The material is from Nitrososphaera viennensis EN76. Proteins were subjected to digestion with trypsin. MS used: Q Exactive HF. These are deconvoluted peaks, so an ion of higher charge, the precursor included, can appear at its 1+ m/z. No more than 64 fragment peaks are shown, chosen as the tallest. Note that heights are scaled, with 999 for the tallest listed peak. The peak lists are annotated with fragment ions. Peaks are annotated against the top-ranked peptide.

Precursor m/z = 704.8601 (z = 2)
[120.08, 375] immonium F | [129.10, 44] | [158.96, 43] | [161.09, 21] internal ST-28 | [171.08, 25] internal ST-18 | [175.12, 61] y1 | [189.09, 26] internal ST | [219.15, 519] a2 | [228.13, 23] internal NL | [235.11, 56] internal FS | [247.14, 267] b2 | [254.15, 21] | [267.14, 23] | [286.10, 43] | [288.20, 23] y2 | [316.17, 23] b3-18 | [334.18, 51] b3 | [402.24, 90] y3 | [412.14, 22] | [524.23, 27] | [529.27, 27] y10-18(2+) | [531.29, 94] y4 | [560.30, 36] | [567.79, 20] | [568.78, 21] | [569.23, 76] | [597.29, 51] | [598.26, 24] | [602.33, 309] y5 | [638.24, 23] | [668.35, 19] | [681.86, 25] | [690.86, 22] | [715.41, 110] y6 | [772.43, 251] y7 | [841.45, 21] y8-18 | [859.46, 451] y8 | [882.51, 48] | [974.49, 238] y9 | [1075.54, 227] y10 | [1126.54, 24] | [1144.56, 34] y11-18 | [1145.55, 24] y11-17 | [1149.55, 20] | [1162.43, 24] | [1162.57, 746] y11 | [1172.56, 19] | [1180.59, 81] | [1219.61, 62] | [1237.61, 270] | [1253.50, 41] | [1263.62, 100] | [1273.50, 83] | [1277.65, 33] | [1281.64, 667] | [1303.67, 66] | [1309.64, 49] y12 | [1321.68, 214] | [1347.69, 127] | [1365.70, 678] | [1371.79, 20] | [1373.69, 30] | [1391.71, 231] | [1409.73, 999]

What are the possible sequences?
VFSTDSGIAENLR
Match probability: 99%
Next best: nothing close

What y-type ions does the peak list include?
y1, y2, y3, y4, y5, y6, y7, y8, y9, y10, y11 and y12.

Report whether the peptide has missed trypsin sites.
Zero.

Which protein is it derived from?
Peptide/opine/nickel ABC uptake transporter, permease protein (dppC, A0A060HKX8), residues 184 to 196.